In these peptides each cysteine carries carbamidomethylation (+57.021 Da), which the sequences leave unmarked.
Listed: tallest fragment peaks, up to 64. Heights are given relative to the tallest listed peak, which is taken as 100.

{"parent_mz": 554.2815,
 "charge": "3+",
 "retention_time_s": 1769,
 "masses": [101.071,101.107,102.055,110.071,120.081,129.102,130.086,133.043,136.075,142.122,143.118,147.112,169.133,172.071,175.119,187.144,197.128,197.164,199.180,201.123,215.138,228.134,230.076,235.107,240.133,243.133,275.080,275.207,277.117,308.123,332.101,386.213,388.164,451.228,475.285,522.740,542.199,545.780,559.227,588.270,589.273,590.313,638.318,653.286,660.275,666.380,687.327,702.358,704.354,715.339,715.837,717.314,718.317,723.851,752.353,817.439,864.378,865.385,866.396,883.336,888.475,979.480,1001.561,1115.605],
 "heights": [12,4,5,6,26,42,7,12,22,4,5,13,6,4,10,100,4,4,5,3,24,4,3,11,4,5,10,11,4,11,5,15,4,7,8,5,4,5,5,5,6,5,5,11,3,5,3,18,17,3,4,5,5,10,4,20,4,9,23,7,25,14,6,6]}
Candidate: TLGNCNLALNDAEKK (prob. 0.99)
Mods: only the fixed ones; Calculated monoisotopic mass: 1659.8250 Da; Error: -1.4 ppm; Cleavages seen: 11 of 14; Protein: Dolichyl-diphosphooligosaccharide--protein glycosyltransferase subunit 2 (LOC116290094, A0A6P8HJS3)
Fragment assignments: Imm-K at 101.107, Imm-E at 102.055, y1-H2O at 129.102, y1-NH3 at 130.086, Imm-C(cam) at 133.043, y1 at 147.112, internal GN at 172.071, a2 at 187.144, b2-H2O at 197.128, b2 at 215.138, internal NL at 228.134, internal ND at 230.076, internal NC at 275.080, y2 at 275.207, internal GNC at 332.101, internal CNL at 388.164, y4 at 475.285, y5 at 590.313, y11²⁺ at 638.318, b6 at 660.275, y6-NH3 at 687.327, y6 at 704.354, y13-NH3²⁺ at 715.339, y13-NH3²⁺ 13C at 715.837, y13²⁺ at 723.851, y7 at 817.439, y8 at 888.475, y9 at 1001.561, y10 at 1115.605

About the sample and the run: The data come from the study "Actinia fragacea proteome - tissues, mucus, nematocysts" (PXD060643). The sample material stems from Actinia fragacea. Conditions of this sample: material: nematocysts; extract: SDT buffer protein extract, trypsin digest. The proteins underwent trypsin digestion. The data come from Q Exactive HF.